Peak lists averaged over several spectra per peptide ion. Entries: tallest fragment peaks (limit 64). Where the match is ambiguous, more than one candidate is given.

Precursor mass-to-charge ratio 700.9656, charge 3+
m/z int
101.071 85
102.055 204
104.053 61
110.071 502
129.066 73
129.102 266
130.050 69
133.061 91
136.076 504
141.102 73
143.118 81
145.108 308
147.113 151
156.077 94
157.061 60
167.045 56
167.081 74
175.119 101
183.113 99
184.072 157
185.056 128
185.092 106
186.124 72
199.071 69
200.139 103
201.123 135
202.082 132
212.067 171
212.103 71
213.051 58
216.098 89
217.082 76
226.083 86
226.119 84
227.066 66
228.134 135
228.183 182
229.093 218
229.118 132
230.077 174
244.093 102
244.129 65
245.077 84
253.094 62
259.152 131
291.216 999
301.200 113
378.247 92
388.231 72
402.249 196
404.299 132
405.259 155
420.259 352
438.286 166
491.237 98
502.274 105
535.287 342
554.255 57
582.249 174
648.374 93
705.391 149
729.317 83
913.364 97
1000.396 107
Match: (itraq4)-NYC(cam)FSDS(ph)PSNGIDEK(itraq4) [60%]; alternatively (itraq4)-NYC(cam)FS(ph)DSPSNGIDEK(itraq4) [35%]
What each peak is (first sequence): 291.22 is y1; 420.26 is y2; 535.29 is y3; 648.37 is y4; 705.39 is y5; 259.15 is b1; 582.25 is b3; 729.32 is b4; 402.25 is y2-H2O; 913.36 is b6-H2O; 1000.40 is b7-H3PO4; 554.26 is a3; 102.06 is imm. E; 136.08 is imm. Y; 145.11 is intact tag

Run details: Sample species: Plasmodium falciparum. Fragmentation method: HCD.